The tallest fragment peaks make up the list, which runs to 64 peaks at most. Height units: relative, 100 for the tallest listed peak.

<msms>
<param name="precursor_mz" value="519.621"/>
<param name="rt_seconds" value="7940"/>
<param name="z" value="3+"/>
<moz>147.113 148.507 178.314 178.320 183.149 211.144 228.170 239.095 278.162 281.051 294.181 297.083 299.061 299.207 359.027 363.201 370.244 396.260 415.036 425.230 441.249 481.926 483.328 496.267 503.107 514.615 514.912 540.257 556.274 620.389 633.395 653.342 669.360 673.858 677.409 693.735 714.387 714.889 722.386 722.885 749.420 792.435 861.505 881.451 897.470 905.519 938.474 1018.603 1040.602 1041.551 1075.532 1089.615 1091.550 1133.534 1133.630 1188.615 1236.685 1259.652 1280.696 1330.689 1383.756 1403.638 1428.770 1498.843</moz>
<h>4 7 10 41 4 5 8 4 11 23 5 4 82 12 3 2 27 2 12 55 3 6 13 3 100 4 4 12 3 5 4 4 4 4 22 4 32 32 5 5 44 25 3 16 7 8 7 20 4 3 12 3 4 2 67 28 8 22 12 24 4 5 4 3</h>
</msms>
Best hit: LPAALHGDLLDFFK
Estimated confidence: secure, 99%
PTMs: none | Calculated mass: 1555.8399 Da | Matched intensity: 58% | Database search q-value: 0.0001 | Neutral mass: 1555.841 Da | Order not fixed by the main ion series: none
Fragment matches:
y1	147.113
a2	183.149
b2	211.144
c2	228.170
z2	278.162
y2	294.181
c3	299.207
c4	370.244
z3	425.230
y3	441.249
y13^3	481.926
c5	483.328
z4	540.257
y4	556.274
c6	620.389
z5	653.342
y5	669.360
y12^2	673.858
c7	677.409
c13^2	714.387
c13^2 M+1	714.889
y13^2	722.386
y13^2 M+1	722.885
c8	792.435
z7	881.451
y7	897.470
c9	905.519
z8	938.474
c10	1018.603
z9	1075.532
y9	1091.550
c11	1133.630
z10	1188.615
z11	1259.652
c12	1280.696
z12	1330.689

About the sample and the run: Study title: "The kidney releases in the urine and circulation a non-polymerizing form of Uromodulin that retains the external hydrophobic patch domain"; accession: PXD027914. Experimental condition: organism: Homo sapiens; method: Orbitrap Fusion Lumos, trypsin digest, EThcD. Digest: trypsin. Dissociation method: EThcD.